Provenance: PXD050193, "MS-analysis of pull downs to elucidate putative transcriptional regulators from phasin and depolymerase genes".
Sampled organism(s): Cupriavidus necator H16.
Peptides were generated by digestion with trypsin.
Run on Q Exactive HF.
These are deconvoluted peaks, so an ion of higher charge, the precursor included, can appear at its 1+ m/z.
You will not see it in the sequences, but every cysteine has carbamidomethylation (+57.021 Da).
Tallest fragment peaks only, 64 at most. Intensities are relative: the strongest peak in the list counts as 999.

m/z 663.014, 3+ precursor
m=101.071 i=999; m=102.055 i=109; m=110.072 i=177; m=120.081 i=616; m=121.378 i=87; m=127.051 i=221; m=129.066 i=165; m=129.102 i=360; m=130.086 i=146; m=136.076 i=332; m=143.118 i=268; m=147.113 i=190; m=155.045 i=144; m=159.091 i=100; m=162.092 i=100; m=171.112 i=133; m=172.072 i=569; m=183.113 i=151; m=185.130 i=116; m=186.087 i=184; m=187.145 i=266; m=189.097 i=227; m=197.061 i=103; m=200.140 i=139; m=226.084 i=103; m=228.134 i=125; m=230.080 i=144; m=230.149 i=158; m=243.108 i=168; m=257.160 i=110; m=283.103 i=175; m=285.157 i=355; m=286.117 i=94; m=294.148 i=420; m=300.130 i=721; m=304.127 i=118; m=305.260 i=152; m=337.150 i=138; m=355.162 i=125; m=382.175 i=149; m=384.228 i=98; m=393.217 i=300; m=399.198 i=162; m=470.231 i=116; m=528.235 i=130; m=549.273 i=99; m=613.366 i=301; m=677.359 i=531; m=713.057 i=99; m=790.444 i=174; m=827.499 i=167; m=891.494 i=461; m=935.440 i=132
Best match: GNQVALGGDGQVTLGNIVM(ox)K
How sure: 0.99
Other candidates: none found
Calculated monoisotopic mass: 1986.0204 Da; Share of listed intensity explained: 56%; Bond coverage: 10 of 19; Precursor neutral mass: 1986.020 Da
What each peak is: 147.113: y1 +K, 294.148: y2 +M(ox), 393.217: y3 +V, 677.359: y6 +GNI, 790.444: y7 +L, 891.494: y8 +T, 172.072: b2 +GN, 300.130: b3 +Q, 399.198: b4 +V, 470.231: b5 +A, 129.102: y1-H2O, 130.086: y1-NH3, 230.149: y2-CH4SO, 613.366: y6-CH4SO, 827.499: y8-CH4SO, 155.045: b2-NH3, 283.103: b3-NH3, 382.175: b4-NH3, 228.134: internal-LGG, 285.157: internal-GQV, 101.071: Q immonium